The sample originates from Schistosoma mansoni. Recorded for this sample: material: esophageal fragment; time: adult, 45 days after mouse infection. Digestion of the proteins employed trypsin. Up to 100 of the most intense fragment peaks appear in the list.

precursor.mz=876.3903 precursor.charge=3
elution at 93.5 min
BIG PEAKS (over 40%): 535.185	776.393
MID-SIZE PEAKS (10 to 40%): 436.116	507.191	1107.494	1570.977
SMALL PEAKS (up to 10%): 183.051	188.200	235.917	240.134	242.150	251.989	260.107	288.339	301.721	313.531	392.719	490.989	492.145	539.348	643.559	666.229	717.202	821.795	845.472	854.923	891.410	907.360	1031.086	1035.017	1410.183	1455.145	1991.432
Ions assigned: 776.393 (y(6)), 1107.494 (y(9)), 436.116 (b(3)), 535.185 (b(4)), 666.229 (b(5)), 907.360 (b(7)), 507.191 (a(4)), 240.134 (int. PAA), 242.150 (int. QL), 260.107 (int. MQ)
Ranked matches:
* C(+39.99)EYVMQLITPAAC(+57.02)SEDPDELFR, probability 40%
Measured neutral mass: 2626.149 Da